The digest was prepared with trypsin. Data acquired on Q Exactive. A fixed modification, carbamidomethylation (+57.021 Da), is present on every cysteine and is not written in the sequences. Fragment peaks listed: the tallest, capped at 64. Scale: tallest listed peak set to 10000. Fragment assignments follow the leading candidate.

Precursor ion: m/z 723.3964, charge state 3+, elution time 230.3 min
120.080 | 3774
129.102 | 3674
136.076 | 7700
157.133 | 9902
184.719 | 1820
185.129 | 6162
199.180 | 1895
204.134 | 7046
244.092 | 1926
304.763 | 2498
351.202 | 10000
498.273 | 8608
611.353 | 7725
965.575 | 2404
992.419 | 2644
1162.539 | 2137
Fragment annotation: 204.13 y2, 351.20 y3, 498.27 y4, 611.35 y5, 965.58 y8, 185.13 b2, 129.10 y1-H2O, 157.13 a2, 244.09 internal-DQ, 120.08 imm(F), 136.08 imm(Y)
Putative peptide: AIAGAGVLSGYDQLQILFFGK
Reliability: 90%
Chemical formula: C102H158N24O28
Calculated monoisotopic mass: 2167.1677 Da
Mass error: -0.2 ppm
Share of listed intensity explained: 86%
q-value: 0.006
Neutral mass: 2167.167 Da
Stretches of unproven order: A1-I2, A3-Q13, L14-I16, G20-K21